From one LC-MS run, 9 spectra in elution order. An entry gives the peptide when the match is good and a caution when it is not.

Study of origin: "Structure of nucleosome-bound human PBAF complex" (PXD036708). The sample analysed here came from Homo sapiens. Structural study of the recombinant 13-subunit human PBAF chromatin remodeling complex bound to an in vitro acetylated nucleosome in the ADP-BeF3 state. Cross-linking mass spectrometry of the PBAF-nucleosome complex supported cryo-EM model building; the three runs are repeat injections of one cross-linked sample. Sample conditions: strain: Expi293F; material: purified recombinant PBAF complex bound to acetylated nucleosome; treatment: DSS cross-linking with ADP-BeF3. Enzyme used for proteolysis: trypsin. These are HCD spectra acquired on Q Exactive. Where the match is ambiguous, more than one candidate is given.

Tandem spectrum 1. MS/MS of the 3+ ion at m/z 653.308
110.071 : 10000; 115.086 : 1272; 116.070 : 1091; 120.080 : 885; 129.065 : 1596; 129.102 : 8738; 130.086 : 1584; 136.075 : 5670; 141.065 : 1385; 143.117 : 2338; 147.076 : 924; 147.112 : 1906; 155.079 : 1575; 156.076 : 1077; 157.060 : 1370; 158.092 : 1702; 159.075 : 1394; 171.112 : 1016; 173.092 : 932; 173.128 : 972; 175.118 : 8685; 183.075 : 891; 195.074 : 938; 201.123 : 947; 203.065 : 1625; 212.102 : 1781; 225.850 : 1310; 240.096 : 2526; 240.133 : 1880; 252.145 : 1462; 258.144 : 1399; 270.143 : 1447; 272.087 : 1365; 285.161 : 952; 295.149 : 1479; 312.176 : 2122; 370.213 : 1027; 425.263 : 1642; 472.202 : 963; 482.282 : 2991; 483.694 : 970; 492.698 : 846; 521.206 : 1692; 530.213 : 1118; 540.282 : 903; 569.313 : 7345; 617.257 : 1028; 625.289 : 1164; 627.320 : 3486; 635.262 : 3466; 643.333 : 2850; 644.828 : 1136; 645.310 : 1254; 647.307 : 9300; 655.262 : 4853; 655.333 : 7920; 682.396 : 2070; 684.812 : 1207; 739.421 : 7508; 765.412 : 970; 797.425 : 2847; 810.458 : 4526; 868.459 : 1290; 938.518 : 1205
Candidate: [Carbamidomethyl]-EAEKSEDSSGAAGLSGLHR (long shot) or EAEK[Carbamidomethyl]SEDSSGAAGLSGLHR (long shot) or EAE[Carbamidomethyl]KSEDSSGAAGLSGLHR (long shot) or EAEKSE[Carbamidomethyl]DSSGAAGLSGLHR (long shot)
Annotated peaks (best match): 110.07 [immonium H]; 647.31 [precursor-H2O^3]; 175.12 [y1]; 739.42 [y7]; 569.31 [y5]; 810.46 [y8]; 482.28 [y4]; 240.10 [b2-H2O]; 143.12 [int. GL-CO]; 312.18 [y2]; 682.40 [y6]; 240.13 [int. EK-H2O]; 158.09 [y1-NH3]; 425.26 [y3]; 203.07 [int. DS]; 129.07 [int. GA]; 295.15 [y2-NH3]; 258.14 [int. EK]; 159.08 [a1]; 938.52 [y10]; 530.21 [b10-H2O^2]; 370.21 [y7^2]; 171.11 [int. GL]; 173.13 [int. LS-CO]; 285.16 [y5^2]; 201.12 [int. LS]

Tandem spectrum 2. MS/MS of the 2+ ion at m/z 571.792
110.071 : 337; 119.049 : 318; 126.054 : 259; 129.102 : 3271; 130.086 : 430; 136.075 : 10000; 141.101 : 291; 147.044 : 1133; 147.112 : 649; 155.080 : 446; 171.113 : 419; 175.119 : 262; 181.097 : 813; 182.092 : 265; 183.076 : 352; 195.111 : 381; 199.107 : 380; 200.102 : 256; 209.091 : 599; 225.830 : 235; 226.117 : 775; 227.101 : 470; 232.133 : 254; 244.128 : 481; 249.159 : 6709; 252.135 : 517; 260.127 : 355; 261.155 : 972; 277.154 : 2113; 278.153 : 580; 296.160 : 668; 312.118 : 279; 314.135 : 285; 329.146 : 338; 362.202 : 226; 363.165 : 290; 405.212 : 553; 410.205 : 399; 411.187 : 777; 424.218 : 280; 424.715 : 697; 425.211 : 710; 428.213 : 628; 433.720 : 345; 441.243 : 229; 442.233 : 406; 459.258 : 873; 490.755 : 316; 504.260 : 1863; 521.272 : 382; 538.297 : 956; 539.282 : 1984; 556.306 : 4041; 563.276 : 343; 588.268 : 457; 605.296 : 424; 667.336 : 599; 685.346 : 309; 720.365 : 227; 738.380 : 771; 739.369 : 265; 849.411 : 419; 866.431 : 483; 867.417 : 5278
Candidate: unidentified

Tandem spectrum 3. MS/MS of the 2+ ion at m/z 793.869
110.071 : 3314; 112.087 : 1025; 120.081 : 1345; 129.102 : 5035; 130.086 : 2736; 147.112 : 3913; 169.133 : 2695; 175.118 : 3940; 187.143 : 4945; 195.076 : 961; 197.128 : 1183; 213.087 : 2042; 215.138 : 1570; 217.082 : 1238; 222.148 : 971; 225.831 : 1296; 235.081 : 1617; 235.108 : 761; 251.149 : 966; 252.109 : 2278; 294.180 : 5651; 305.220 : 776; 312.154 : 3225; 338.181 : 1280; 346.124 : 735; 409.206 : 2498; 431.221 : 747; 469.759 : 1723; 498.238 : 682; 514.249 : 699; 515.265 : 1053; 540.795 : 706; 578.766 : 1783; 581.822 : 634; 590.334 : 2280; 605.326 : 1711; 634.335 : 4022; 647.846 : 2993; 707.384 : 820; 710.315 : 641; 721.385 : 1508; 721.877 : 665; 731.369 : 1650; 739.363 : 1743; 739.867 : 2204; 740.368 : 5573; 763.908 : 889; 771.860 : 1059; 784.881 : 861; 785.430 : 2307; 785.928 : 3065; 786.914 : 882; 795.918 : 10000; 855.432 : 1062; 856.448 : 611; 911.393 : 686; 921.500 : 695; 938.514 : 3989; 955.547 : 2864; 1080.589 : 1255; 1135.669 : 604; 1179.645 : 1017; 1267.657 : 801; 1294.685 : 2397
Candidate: TLTDEVNSPDSD[Dehydrated]RR (long shot) or TLTDEVNSPDS[Dehydrated]DRR (long shot)
Annotated peaks (best match): 187.14 [a2]; 175.12 [y1]; 578.77 [y10^2]; 215.14 [b2]; 197.13 [b2-H2O]; 515.27 [y4]; 112.09 [immonium R-NH3]; 514.25 [y9^2]; 911.39 [y8-NH3]; 498.24 [y4-NH3]; 710.32 [y6-NH3]

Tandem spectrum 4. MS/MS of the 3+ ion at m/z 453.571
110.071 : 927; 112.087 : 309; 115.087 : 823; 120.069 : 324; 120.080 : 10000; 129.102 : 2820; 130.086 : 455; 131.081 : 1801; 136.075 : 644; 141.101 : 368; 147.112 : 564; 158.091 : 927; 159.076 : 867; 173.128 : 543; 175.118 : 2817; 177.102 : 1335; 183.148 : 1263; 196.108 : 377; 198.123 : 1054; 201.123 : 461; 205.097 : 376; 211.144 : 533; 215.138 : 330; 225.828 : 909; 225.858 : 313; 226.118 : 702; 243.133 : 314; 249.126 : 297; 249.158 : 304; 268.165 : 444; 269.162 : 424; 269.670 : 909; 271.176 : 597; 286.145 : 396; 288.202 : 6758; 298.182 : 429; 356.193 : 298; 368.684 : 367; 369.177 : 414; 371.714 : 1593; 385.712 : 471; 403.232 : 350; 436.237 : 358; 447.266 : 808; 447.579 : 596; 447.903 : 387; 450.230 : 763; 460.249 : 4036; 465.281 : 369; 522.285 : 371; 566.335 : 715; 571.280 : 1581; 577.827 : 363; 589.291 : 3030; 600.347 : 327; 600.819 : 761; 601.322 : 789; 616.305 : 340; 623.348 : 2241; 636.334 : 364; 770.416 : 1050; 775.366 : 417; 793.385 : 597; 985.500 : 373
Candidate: SAS[Dehydrated]KPIGFEGDLR (likely)
Annotated peaks: 120.08 [immonium F]; 288.20 [y2]; 460.25 [y4]; 589.29 [y5]; 175.12 [y1]; 623.35 [b7]; 131.08 [a2]; 571.28 [y5-H2O]; 177.10 [int. GF-CO]; 183.15 [int. PI-CO]; 198.12 [int. S[Dehydrated]K]; 770.42 [b8]; 158.09 [y1-NH3]; 159.08 [b2]; 601.32 [y11^2 13C]; 450.23 [b9^2]; 600.82 [y11^2]; 793.39 [y7]; 271.18 [y2-NH3]; 211.14 [int. PI]; 385.71 [b8^2]; 268.17 [int. PIG]; 269.16 [int. AS[Dehydrated]K]; 775.37 [y7-H2O]; 286.15 [y5-H2O^2]; 205.10 [int. GF]; 985.50 [y9-H2O]; 368.68 [y6^2]; 636.33 [y12^2]; 403.23 [y3]; 112.09 [immonium R-NH3]; 356.19 [b4]

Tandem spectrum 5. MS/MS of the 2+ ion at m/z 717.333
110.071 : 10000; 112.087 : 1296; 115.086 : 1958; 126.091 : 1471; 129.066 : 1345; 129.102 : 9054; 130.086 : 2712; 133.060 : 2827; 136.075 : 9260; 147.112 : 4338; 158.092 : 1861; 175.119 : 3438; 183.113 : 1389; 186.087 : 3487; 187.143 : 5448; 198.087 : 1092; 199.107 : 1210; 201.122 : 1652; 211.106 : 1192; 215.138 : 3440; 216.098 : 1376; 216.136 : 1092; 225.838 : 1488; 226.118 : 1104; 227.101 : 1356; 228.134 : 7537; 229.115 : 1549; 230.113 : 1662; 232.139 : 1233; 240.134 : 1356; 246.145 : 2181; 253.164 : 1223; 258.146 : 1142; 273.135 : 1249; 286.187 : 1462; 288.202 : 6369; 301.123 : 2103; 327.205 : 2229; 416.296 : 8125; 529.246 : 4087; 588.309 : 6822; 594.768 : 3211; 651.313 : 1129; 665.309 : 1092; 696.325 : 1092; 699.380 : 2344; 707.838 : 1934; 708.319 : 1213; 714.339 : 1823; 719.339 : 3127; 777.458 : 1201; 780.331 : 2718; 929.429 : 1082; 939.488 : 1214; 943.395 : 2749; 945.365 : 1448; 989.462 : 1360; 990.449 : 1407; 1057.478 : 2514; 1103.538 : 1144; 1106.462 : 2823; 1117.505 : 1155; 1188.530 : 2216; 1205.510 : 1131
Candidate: TPQQTSASQQMLN (very likely)
Share of listed intensity explained: 14%
Annotated peaks: 228.13 [y2-H2O]; 133.06 [y1]; 1057.48 [b10]; 1188.53 [b11]; 246.15 [y2]; 714.34 [b7]; 229.12 [y2-NH3]; 199.11 [b2]; 696.33 [b7-H2O]; 929.43 [b9]

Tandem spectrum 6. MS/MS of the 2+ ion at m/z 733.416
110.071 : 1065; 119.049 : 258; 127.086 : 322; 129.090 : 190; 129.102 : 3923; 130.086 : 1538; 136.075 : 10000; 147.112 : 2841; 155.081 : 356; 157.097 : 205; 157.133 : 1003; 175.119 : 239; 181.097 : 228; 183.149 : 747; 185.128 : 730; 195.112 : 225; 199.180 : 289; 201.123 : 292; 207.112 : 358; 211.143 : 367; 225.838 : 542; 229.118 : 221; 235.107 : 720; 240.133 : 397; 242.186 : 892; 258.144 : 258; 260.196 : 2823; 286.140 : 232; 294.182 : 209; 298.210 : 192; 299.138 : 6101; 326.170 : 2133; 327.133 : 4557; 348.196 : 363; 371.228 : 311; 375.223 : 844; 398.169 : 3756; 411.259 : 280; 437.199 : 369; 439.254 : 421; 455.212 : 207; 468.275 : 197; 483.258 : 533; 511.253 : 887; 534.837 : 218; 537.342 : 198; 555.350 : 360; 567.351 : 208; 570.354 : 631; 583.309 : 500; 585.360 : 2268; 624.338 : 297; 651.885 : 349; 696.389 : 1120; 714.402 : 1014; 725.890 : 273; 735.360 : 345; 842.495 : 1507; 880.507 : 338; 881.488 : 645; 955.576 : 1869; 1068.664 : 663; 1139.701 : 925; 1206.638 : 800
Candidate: YYAIIKEPIDLK (near certain)
Share of listed intensity explained: 88%
Annotated peaks: 136.08 [immonium Y]; 299.14 [a2]; 327.13 [b2]; 129.10 [y1-H2O]; 398.17 [b3]; 147.11 [y1]; 260.20 [y2]; 585.36 [y5]; 326.17 [int. PID]; 955.58 [y8]; 130.09 [y1-NH3]; 842.50 [y7]; 696.39 [y6-H2O]; 714.40 [y6]; 157.13 [int. AI-CO]; 1139.70 [y10]; 242.19 [y2-H2O]; 511.25 [b4]; 375.22 [y3]; 1206.64 [b10]; 183.15 [int. PI-CO]; 185.13 [int. AI]; 235.11 [int. YA]; 1068.66 [y9]; 570.35 [y10^2]; 483.26 [a4]; 439.25 [int. PIDL]; 240.13 [int. KE-H2O]; 211.14 [int. PI]; 207.11 [int. YA-CO]; 651.89 [y11^2]; 371.23 [int. IKE]; 624.34 [b5]; 201.12 [int. ID-CO]; 258.14 [int. KE]; 229.12 [int. ID]; 534.84 [y9^2]; 567.35 [y5-H2O]; 455.21 [int. EPID]; 298.21 [int. AII]

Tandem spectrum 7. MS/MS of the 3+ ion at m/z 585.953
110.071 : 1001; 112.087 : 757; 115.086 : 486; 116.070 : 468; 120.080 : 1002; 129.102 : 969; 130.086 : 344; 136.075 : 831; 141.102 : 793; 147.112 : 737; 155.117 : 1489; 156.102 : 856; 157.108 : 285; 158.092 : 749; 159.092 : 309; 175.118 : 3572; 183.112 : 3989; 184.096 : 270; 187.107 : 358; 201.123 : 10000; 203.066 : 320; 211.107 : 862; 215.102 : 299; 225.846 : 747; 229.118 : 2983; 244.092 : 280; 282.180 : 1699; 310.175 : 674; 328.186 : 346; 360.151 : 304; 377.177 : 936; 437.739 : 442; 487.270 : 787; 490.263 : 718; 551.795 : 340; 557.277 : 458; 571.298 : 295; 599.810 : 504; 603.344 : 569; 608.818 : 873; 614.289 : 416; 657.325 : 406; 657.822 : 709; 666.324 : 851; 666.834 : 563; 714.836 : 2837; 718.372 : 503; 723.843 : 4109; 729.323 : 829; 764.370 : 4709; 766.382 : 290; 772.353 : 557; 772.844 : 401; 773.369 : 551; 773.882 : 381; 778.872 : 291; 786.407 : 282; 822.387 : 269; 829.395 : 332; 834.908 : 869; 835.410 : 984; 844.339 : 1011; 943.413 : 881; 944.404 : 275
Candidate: DIVDD[Dehydrated]NEVRDLISDR (toss-up) or DIVD[Dehydrated]DNEVRDLISDR (long shot)
Annotated peaks (best match): 201.12 [a2]; 764.37 [y13^2]; 175.12 [y1]; 229.12 [b2]; 714.84 [y12^2]; 377.18 [y3]; 608.82 [y10^2]; 211.11 [b2-H2O]; 487.27 [y8^2]; 112.09 [immonium R-NH3]; 158.09 [y1-NH3]; 490.26 [y4]; 310.18 [b3-H2O]; 603.34 [y5]; 599.81 [y10-H2O^2]; 718.37 [y6]; 437.74 [y7^2]; 657.33 [y11^2]; 187.11 [int. VD-CO]; 328.19 [b3]; 551.80 [y9^2]; 203.07 [int. SD]; 360.15 [y3-NH3]; 215.10 [int. VD]; 157.11 [y1-H2O]; 244.09 [int. NE]

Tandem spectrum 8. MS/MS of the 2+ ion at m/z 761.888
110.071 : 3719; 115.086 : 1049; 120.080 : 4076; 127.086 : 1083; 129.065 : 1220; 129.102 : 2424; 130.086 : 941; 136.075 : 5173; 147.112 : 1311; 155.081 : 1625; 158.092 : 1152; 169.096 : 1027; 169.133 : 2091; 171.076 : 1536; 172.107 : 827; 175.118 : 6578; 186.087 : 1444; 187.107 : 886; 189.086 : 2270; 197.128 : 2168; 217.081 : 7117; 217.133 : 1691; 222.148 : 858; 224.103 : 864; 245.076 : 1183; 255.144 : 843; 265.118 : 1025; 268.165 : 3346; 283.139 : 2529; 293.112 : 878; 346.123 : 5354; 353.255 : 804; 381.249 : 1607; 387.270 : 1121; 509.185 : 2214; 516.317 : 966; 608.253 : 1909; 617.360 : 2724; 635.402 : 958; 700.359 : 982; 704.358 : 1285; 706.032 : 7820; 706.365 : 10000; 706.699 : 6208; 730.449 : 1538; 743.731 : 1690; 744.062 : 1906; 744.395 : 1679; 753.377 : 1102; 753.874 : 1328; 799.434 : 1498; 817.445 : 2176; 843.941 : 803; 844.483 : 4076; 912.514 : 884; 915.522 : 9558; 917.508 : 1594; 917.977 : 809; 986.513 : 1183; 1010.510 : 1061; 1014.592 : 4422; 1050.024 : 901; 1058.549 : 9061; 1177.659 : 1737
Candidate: TDEYVANLTELVR (near certain)
Share of listed intensity explained: 39%
Annotated peaks: 915.52 [y8]; 217.08 [b2]; 175.12 [y1]; 346.12 [b3]; 136.08 [immonium Y]; 1014.59 [y9]; 844.48 [y7]; 617.36 [y5]; 189.09 [a2]; 509.19 [b4]; 608.25 [b5]; 1177.66 [y10]; 730.45 [y6]; 753.87 [precursor-NH3^2 13C]; 158.09 [y1-NH3]; 387.27 [y3]; 753.38 [precursor-NH3^2]; 516.32 [y4]

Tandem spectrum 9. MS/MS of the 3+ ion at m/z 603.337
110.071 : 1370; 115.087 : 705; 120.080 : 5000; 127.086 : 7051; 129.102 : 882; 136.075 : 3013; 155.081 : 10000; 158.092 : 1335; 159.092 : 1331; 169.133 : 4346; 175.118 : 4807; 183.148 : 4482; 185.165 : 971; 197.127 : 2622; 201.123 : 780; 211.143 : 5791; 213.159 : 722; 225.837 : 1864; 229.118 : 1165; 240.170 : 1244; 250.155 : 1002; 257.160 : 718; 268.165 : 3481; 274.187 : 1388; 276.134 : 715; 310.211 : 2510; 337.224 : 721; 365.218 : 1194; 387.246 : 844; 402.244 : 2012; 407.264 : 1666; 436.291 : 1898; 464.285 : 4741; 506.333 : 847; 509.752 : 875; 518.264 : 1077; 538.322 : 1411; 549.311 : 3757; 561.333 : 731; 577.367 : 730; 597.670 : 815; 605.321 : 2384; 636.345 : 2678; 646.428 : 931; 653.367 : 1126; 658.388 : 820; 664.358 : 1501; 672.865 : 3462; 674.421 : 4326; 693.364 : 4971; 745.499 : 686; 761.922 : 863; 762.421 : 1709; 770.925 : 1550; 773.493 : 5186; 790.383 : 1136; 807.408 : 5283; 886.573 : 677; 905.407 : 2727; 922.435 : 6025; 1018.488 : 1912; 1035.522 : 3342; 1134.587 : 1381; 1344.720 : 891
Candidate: GPLPVPLVLDNGSFQVR (near certain)
Share of listed intensity explained: 88%
Annotated peaks: 155.08 [b2]; 127.09 [a2]; 922.44 [y8]; 211.14 [int. PL]; 807.41 [y7]; 773.49 [b8]; 120.08 [immonium F]; 693.36 [y6]; 175.12 [y1]; 464.29 [b5]; 183.15 [int. PL-CO]; 169.13 [int. PV-CO]; 674.42 [b7]; 549.31 [y4]; 268.17 [b3]; 672.87 [y12^2]; 1035.52 [y9]; 905.41 [y8-NH3]; 636.35 [y5]; 197.13 [int. PV]; 310.21 [int. LPV]; 402.24 [y3]; 1018.49 [y9-NH3]; 436.29 [a5]; 407.26 [int. PLPV]; 770.93 [y14^2]; 664.36 [y12-NH3^2]; 538.32 [int. PLVLD]; 274.19 [y2]; 1134.59 [y10]; 158.09 [y1-NH3]; 240.17 [a3]; 365.22 [b4]; 229.12 [int. LD]; 790.38 [y7-NH3]; 518.26 [y9^2]; 250.16 [b3-H2O]; 185.17 [int. LV-CO]; 646.43 [a7]; 1344.72 [y12]; 509.75 [y9-NH3^2]; 761.92 [y14-H2O^2]; 506.33 [int. PVPLV]; 201.12 [int. LD-CO]; 561.33 [b6]; 213.16 [int. LV]; 337.22 [a4]; 257.16 [y2-NH3]; 276.13 [int. FQ]; 745.50 [a8]; 886.57 [b9]